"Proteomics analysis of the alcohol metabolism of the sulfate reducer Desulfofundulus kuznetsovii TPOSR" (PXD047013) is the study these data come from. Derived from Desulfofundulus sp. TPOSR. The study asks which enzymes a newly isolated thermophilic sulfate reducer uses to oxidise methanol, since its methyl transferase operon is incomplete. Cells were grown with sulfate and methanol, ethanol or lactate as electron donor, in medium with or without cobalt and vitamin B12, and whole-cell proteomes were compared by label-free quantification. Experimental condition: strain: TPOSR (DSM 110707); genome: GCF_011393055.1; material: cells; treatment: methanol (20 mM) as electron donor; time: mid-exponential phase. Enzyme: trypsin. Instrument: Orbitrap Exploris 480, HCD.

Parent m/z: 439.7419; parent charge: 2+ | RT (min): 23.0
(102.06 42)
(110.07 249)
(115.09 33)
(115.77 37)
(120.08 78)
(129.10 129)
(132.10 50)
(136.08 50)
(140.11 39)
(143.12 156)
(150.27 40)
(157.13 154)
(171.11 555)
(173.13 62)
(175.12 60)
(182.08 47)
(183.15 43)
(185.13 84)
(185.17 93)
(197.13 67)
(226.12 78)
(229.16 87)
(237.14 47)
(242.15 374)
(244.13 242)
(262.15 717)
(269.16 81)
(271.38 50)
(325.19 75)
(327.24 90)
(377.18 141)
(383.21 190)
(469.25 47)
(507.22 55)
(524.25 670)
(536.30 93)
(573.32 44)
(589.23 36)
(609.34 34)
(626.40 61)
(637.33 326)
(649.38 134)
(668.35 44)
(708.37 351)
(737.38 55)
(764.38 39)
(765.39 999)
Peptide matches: {"LGAIFDSR": "confident"}
Modifications: none; Formula: C39H63N11O12; Precursor mass error: +4.0 ppm; Matched intensity: 65%; Bonds covered: 7 of 7; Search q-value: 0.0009; Neutral mass: 877.469 Da; Stretches of unproven order: none
Ions assigned:
175.12  y_1 +R
262.15  y_2 +S
377.18  y_3 +D
524.25  y_4 +F
637.33  y_5 +I
708.37  y_6 +A
765.39  y_7 +G
171.11  b_2 +LG
242.15  b_3 +A
507.22  y_4-NH3
143.12  a_2
157.13  int. AI-CO
185.13  int. AI
120.08  F immonium